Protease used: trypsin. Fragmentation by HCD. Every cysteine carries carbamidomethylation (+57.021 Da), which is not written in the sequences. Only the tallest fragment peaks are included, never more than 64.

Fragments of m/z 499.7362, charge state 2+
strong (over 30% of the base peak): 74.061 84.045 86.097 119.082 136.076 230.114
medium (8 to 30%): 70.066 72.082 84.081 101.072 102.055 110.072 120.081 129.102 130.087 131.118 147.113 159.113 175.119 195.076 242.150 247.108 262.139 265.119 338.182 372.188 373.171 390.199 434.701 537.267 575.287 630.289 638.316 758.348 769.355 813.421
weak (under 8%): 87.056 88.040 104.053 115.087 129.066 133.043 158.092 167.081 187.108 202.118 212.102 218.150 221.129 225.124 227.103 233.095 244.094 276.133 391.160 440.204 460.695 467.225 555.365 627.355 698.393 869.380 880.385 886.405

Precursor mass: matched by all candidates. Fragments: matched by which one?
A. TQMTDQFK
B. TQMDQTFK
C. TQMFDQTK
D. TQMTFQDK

Option D. Matched b and y fragment ions: 5 for A, 4 for B, 4 for C and 7 for D.

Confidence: 99%
What each peak is: [(147.113, "y1"), (262.139, "y2"), (390.199, "y3"), (537.267, "y4"), (638.316, "y5"), (769.355, "y6"), (230.114, "b2"), (129.102, "y1-H2O"), (130.087, "y1-NH3"), (372.188, "y3-H2O"), (373.171, "y3-NH3"), (880.385, "y7-NH3"), (440.204, "y7-H2O++"), (212.102, "b2-H2O"), (74.061, "a1"), (202.118, "a2"), (391.160, "internal-FQD"), (84.045, "imm Q-NH3"), (84.081, "imm K-NH3"), (88.040, "imm D"), (101.072, "imm Q"), (104.053, "imm M"), (120.081, "imm F")]